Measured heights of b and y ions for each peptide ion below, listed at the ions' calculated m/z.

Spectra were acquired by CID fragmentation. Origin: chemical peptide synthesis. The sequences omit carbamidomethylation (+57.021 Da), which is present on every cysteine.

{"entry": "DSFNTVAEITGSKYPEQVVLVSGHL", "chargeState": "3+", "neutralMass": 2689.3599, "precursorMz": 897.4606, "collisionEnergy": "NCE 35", "mz": [269.161, 313.187, 326.182, 350.135, 412.255, 413.214, 464.178, 476.285, 512.283, 565.225, 589.332, 625.367, 664.294, 670.864, 675.830, 724.435, 734.912, 735.331, 757.362, 778.428, 805.888, 806.938, 823.504, 857.462, 864.373, 870.410, 934.439, 951.562, 977.457, 978.525, 983.973, 1014.044, 1033.507, 1063.578, 1078.505, 1080.605, 1090.050, 1114.102, 1135.527, 1139.584, 1171.124, 1177.658, 1183.100, 1211.610, 1222.559, 1340.721, 1350.654, 1468.816, 1513.717, 1612.869], "intensity": [2, 2, 6, 3, 4, 24, 5, 1, 18, 9, 42, 29, 16, 14, 7, 33, 36, 36, 29, 13, 8, 59, 51, 27, 12, 46, 9, 13, 17, 28, 37, 100, 32, 58, 18, 14, 9, 13, 4, 36, 15, 52, 9, 6, 7, 9, 11, 2, 18, 1], "assignment": ["y2", "y6++", "y3", "b3", "y8++", "y4", "b4", "y9++", "y5", "b5", "y11++", "y6", "b6", "y12++", "b13++", "y7", "y13++", "b7", "b14++", "y14++", "b15++", "y15++", "y8", "y16++", "b8", "b16++", "b17++", "y9", "b9", "y18++", "b18++", "y19++", "b19++", "y20++", "b10", "y10", "b20++", "y21++", "b11", "b21++", "y22++", "y11", "b22++", "b23++", "b12", "y12", "b13", "y13", "b14", "y15"]}

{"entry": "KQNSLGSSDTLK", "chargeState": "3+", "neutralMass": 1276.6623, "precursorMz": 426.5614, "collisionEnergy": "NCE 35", "mz": [129.084, 147.113, 181.126, 186.106, 229.622, 257.161, 282.155, 286.164, 314.674, 325.671, 354.182, 358.190, 361.245, 371.204, 401.706, 454.240, 458.236, 459.220, 476.271, 511.262, 563.304, 566.286, 571.320, 575.291, 628.341, 650.336, 707.357, 715.373, 802.405, 820.441], "intensity": [3, 2, 1, 1, 21, 1, 2, 69, 7, 13, 35, 5, 4, 2, 9, 2, 58, 13, 6, 1, 14, 6, 34, 8, 7, 12, 100, 1, 1, 1], "assignment": ["b2++", "y1", "y3++", "b3++", "b4++", "b2", "y5++", "b5++", "b6++", "y6++", "y7++", "b7++", "y3", "b3", "b8++", "y9++", "b4", "b9++", "y4", "y10++", "y5", "b11++", "b5", "y11++", "b6", "y6", "y7", "b7", "b8", "y8"]}

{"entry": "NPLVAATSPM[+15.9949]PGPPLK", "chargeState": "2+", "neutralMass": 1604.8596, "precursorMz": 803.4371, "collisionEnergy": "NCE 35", "mz": [260.197, 325.187, 357.250, 424.255, 454.302, 470.252, 495.293, 511.324, 556.294, 566.330, 608.377, 641.347, 667.377, 697.889, 746.416, 754.409, 755.412, 851.462, 852.465, 939.497, 998.498, 1040.544, 1095.550, 1111.582, 1152.572, 1182.619, 1249.625, 1281.687, 1346.677, 1394.771, 1459.761], "intensity": [1, 11, 2, 17, 15, 1, 19, 3, 1, 28, 79, 1, 38, 5, 8, 21, 8, 1, 100, 78, 61, 57, 2, 36, 14, 52, 2, 10, 1, 1, 9], "assignment": ["y2", "b3", "y3", "b4", "y4", "y9++", "b5", "y5", "y11++", "b6", "y6", "y13++", "b7", "y14++", "y15++", "b8", "y7", "b9", "y8", "y9", "b10", "y10", "b11", "y11", "b12", "y12", "b13", "y13", "b14", "y14", "b15"]}

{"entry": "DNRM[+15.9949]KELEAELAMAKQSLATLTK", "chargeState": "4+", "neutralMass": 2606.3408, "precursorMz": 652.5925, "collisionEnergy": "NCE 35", "mz": [221.108, 230.077, 248.160, 264.122, 267.110, 267.168, 331.158, 344.831, 354.217, 361.245, 367.226, 368.510, 386.178, 395.679, 397.897, 411.524, 421.576, 431.256, 449.219, 452.221, 459.271, 462.292, 495.303, 502.285, 516.578, 516.743, 525.964, 530.822, 533.214, 533.329, 540.257, 552.261, 582.955, 596.342, 606.673, 616.782, 625.641, 631.860, 646.413, 661.309, 673.324, 688.403, 692.347, 692.385, 708.843, 716.026, 733.445, 741.397, 749.708, 752.924, 774.363, 787.403, 788.442, 790.351, 793.431, 809.882, 821.086, 831.445, 852.964, 861.504, 873.929, 903.435, 909.506, 937.959, 974.027, 981.475, 989.599, 1032.478, 1060.636, 1073.535, 1103.515, 1191.677, 1232.558, 1246.664, 1262.714, 1345.642, 1375.798, 1416.679, 1547.719, 1618.756], "intensity": [1, 3, 5, 1, 1, 1, 4, 1, 6, 7, 1, 1, 10, 12, 3, 2, 2, 6, 3, 12, 6, 14, 15, 4, 9, 9, 4, 7, 28, 28, 5, 12, 8, 100, 10, 18, 26, 25, 16, 11, 18, 29, 11, 11, 23, 7, 57, 7, 12, 24, 26, 22, 43, 12, 10, 35, 8, 6, 45, 54, 30, 5, 31, 3, 6, 5, 11, 3, 4, 4, 4, 3, 2, 1, 2, 1, 1, 1, 1, 1], "assignment": ["b5+++", "b2", "y2", "b6+++", "b4++", "y5++", "b5++", "b8+++", "y10+++", "y3", "y7++", "b9+++", "b3", "b6++", "y11+++", "b10+++", "y12+++", "y8++", "b11+++", "b7++", "y13+++", "y4", "y9++", "y14+++", "b13+++", "b8++", "y15+++", "y10++", "b4", "y5", "b14+++", "b9++", "b15+++", "y11++", "y17+++", "b10++", "b16+++", "y12++", "y6", "b5", "b11++", "y13++", "b18+++", "y19+++", "b12++", "b19+++", "y7", "y20+++", "b20+++", "y14++", "b13++", "b21+++", "y15++", "b6", "y21+++", "b14++", "b22+++", "y22+++", "y16++", "y8", "b15++", "b7", "y17++", "b16++", "y18++", "b17++", "y9", "b8", "y10", "b19++", "b9", "y11", "b10", "y22++", "y12", "b11", "y13", "b12", "b13", "b14"]}

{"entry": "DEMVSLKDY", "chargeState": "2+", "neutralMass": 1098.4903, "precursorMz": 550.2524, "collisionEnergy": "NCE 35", "mz": [182.081, 245.077, 297.108, 313.163, 376.117, 402.202, 425.203, 428.218, 459.715, 475.186, 492.739, 538.287, 562.218, 625.319, 675.302, 724.388, 803.397, 855.428, 918.424, 984.471], "intensity": [38, 30, 31, 1, 39, 1, 23, 11, 32, 51, 1, 14, 7, 100, 24, 48, 22, 32, 46, 1], "assignment": ["y1", "b2", "y2", "y5++", "b3", "b7++", "y3", "y7++", "b8++", "b4", "y8++", "y4", "b5", "y5", "b6", "y6", "b7", "y7", "b8", "y8"]}

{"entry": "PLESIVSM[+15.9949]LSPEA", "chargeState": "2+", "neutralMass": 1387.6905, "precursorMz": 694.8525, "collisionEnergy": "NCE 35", "mz": [211.144, 219.098, 316.150, 340.187, 403.182, 427.219, 516.266, 540.303, 639.371, 663.302, 726.403, 750.334, 849.402, 873.439, 962.486, 986.523, 1049.518, 1073.555, 1170.608, 1178.561], "intensity": [1, 1, 50, 3, 22, 3, 9, 11, 50, 39, 7, 47, 16, 9, 3, 33, 3, 100, 2, 1], "assignment": ["b2", "y2", "y3", "b3", "y4", "b4", "y5", "b5", "b6", "y6", "b7", "y7", "y8", "b8", "y9", "b9", "y10", "b10", "b11", "y11"]}

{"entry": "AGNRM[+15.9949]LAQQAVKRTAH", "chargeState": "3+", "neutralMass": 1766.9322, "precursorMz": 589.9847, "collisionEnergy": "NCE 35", "mz": [200.109, 227.114, 243.109, 306.682, 328.162, 330.168, 356.217, 365.687, 391.735, 399.210, 429.716, 455.764, 484.263, 493.745, 519.794, 529.264, 555.312, 578.798, 612.358, 659.329, 685.372, 711.426, 720.896, 730.366, 763.423, 771.420, 782.463, 806.939, 820.444, 858.425, 910.522, 986.484, 1038.580, 1057.521, 1109.617, 1156.589], "intensity": [2, 1, 2, 2, 4, 2, 5, 3, 10, 5, 13, 4, 17, 16, 13, 23, 13, 13, 31, 11, 7, 28, 11, 18, 7, 7, 26, 100, 1, 9, 9, 2, 1, 6, 1, 2], "assignment": ["b4++", "y2", "b3", "y5++", "y3", "b6++", "y6++", "b7++", "y7++", "b4", "b8++", "y8++", "y4", "b9++", "y9++", "b10++", "y10++", "b11++", "y5", "b6", "y12++", "y6", "b13++", "b7", "y13++", "b14++", "y7", "b15++", "y14++", "b8", "y8", "b9", "y9", "b10", "y10", "b11"]}

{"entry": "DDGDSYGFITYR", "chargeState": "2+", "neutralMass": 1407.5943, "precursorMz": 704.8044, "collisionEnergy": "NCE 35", "mz": [231.061, 288.083, 338.182, 403.110, 439.230, 460.237, 490.142, 503.753, 552.314, 561.267, 589.777, 647.291, 653.205, 699.382, 756.404, 857.295, 919.467, 970.379, 1006.499, 1071.427, 1121.526, 1178.548, 1234.490], "intensity": [4, 7, 14, 40, 71, 1, 17, 1, 60, 1, 10, 4, 29, 12, 100, 36, 37, 47, 97, 10, 5, 6, 4], "assignment": ["b2", "b3", "y2", "b4", "y3", "y7++", "b5", "y8++", "y4", "y9++", "y10++", "y11++", "b6", "y5", "y6", "b8", "y7", "b9", "y8", "b10", "y9", "y10", "b11"]}

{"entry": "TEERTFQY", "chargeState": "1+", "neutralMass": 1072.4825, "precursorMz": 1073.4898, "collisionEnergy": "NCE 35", "mz": [310.140, 360.140, 457.208, 516.241, 558.256, 617.289, 714.357, 764.357, 843.400, 892.416, 972.442], "intensity": [1, 1, 1, 6, 1, 2, 24, 3, 100, 15, 1], "assignment": ["y2", "b3", "y3", "b4", "y4", "b5", "y5", "b6", "y6", "b7", "y7"]}

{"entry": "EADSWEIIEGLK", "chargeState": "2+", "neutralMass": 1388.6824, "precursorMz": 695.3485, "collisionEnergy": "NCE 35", "mz": [201.087, 260.197, 316.114, 317.218, 401.239, 403.146, 446.261, 494.279, 537.795, 559.345, 589.225, 595.309, 630.827, 672.429, 718.268, 801.472, 831.352, 944.436, 987.551, 1073.479, 1074.583, 1130.500, 1189.610, 1243.584, 1260.647], "intensity": [1, 4, 6, 21, 1, 6, 45, 6, 5, 62, 15, 7, 4, 73, 6, 100, 15, 9, 29, 8, 13, 3, 12, 14, 3], "assignment": ["b2", "y2", "b3", "y3", "y7++", "b4", "y4", "y8++", "y9++", "y5", "b5", "y10++", "y11++", "y6", "b6", "y7", "b7", "b8", "y8", "b9", "y9", "b10", "y10", "b11", "y11"]}

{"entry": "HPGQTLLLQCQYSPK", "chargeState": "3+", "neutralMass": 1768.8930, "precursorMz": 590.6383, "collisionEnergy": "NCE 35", "mz": [235.119, 244.166, 261.127, 292.140, 311.663, 317.669, 331.198, 374.211, 391.679, 420.199, 430.753, 455.708, 494.782, 512.250, 521.247, 568.792, 574.798, 622.320, 625.334, 634.331, 638.827, 675.858, 739.887, 747.415, 763.875, 768.398, 782.350, 812.401, 816.924, 860.499, 910.409, 988.557, 1023.493, 1136.577, 1148.588], "intensity": [2, 17, 1, 1, 1, 3, 46, 17, 8, 1, 49, 18, 25, 28, 4, 12, 19, 10, 1, 18, 18, 1, 1, 42, 100, 2, 39, 3, 1, 14, 33, 5, 10, 2, 1], "assignment": ["b2", "y2", "b5++", "b3", "y5++", "b6++", "y3", "b7++", "y6++", "b4", "b8++", "y7++", "b9++", "y8++", "b5", "y9++", "b10++", "y5", "y10++", "b6", "b11++", "y11++", "y12++", "b7", "b13++", "y13++", "y6", "b14++", "y14++", "b8", "y7", "b9", "y8", "y9", "b10"]}

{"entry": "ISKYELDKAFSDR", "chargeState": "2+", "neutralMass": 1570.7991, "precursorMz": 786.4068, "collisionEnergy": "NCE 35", "mz": [290.146, 329.218, 362.193, 377.178, 419.706, 425.221, 476.248, 489.269, 492.282, 524.246, 540.770, 595.283, 598.322, 621.324, 622.301, 686.349, 699.351, 723.378, 729.865, 734.408, 838.405, 849.435, 951.489, 977.530, 1048.567, 1080.532, 1195.636, 1243.595, 1282.668, 1371.690, 1397.695, 1458.722], "intensity": [1, 4, 1, 8, 1, 1, 2, 1, 19, 26, 2, 44, 1, 13, 28, 76, 2, 100, 66, 15, 53, 38, 60, 17, 12, 68, 9, 69, 2, 4, 31, 1], "assignment": ["y2", "b3", "y6++", "y3", "y7++", "b7++", "y8++", "b8++", "b4", "y4", "y9++", "y5", "b10++", "b5", "y10++", "y11++", "b12++", "y6", "y12++", "b6", "y7", "b7", "y8", "b8", "b9", "y9", "b10", "y10", "b11", "y11", "b12", "y12"]}

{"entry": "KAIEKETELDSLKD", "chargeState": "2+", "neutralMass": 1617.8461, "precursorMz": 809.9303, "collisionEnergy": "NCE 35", "mz": [262.140, 313.223, 375.224, 410.208, 442.266, 462.256, 465.251, 525.253, 570.361, 577.283, 579.306, 589.301, 622.822, 679.364, 690.367, 699.404, 710.364, 743.412, 800.451, 819.409, 920.457, 929.494, 1042.578, 1049.500, 1157.605, 1177.595, 1244.637, 1306.637, 1357.721, 1419.721, 1485.816, 1490.758], "intensity": [14, 5, 5, 2, 9, 29, 1, 3, 26, 20, 11, 4, 10, 39, 15, 11, 28, 84, 100, 7, 23, 22, 23, 28, 64, 17, 17, 16, 56, 5, 1, 6], "assignment": ["y2", "b3", "y3", "y7++", "b4", "y4", "b8++", "y9++", "b5", "y5", "b10++", "y10++", "b11++", "b12++", "y6", "b6", "y12++", "b13++", "b7", "y7", "y8", "b8", "b9", "y9", "b10", "y10", "b11", "y11", "b12", "y12", "b13", "y13"]}